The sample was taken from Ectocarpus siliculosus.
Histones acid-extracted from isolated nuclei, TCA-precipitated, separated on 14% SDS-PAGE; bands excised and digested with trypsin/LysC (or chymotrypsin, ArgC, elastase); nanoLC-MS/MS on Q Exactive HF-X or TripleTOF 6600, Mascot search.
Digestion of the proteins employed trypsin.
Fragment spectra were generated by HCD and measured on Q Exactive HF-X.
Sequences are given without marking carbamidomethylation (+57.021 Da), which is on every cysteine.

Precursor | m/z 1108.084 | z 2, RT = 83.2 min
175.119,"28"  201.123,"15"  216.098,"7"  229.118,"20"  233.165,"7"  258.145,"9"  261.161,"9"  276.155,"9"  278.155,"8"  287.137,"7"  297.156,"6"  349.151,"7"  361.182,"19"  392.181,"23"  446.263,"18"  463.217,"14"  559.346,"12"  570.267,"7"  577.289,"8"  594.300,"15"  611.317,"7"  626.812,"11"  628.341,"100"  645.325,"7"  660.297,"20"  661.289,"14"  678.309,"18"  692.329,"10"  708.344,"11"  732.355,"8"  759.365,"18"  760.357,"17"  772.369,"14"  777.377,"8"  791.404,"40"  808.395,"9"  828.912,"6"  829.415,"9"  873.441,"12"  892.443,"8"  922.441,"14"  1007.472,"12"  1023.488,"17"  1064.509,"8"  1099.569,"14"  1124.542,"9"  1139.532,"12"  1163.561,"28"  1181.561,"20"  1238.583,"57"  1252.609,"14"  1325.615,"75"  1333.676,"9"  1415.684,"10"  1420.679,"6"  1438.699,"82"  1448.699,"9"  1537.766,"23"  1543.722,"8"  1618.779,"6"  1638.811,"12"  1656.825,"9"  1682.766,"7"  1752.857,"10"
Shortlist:
* RGPPADVDTTELYQILGIEK, probable
Mods: none
Theoretical neutral mass: 2214.1532 Da
Explained intensity: 20%
Bonds covered: 9 of 19
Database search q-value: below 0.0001
Neutral mass: 2214.153 Da
Marked peaks: y2 (276.16), y4 (446.26), y5 (559.35), b6 (594.30), b8 (808.40), b11 (1139.53), b11^2+ (570.27), b12 (1252.61), b12^2+ (626.81), b13 (1415.68), b13^2+ (708.34), b14 (1543.72), b14^2+ (772.37), b15 (1656.83), b15^2+ (828.91), y2-18 (258.15), b15-18 (1638.81), b16-17 (1752.86), p-17^2+ (1099.57), b15^2+ iso1 (829.42)
Likely also present: FLSSVSM(+15.99)DGIGVDTVDLADMK/2 at m/z 1108.53, with b2 (261.16), y2 (278.16), y6 (692.33), y8 (892.44), y9 (1007.47), y11 (1163.56), y14 (1448.70), y16 (1682.77)